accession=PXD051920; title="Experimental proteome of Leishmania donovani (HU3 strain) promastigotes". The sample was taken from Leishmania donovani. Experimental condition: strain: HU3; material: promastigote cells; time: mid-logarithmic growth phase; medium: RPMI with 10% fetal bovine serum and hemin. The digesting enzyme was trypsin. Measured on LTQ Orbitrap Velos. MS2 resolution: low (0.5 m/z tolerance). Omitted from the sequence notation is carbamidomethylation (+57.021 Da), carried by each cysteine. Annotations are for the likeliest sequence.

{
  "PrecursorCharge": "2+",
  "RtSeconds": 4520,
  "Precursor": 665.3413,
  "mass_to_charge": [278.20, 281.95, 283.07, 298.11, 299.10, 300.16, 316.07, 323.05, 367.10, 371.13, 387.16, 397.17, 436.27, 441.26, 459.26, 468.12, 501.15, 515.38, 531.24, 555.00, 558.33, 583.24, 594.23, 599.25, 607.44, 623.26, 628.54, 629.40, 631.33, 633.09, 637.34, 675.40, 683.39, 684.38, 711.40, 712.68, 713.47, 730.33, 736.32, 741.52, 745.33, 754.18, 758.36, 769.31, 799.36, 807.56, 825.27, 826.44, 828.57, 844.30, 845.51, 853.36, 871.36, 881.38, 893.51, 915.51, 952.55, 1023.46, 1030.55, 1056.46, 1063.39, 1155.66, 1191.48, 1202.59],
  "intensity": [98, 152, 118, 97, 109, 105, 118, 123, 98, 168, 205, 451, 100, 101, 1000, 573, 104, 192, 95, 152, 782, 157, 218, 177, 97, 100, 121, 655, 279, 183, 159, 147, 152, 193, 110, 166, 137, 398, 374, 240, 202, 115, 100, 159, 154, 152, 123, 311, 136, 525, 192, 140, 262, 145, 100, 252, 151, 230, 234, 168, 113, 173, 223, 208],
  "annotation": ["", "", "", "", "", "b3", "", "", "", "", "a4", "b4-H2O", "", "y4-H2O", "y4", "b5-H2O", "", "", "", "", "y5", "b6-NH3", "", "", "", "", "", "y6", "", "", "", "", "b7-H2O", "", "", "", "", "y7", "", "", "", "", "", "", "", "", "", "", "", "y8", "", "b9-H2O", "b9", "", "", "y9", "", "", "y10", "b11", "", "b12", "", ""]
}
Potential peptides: {"EAVDANTAVNAVR": "fairly confident"}
PTMs: none
Monoisotopic mass: 1328.6684 Da
Precursor error: -0.3 ppm
Explained intensity: 47%
Bonds covered: 9 of 12
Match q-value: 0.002
Order taken from the database: E1-V3, N10-A11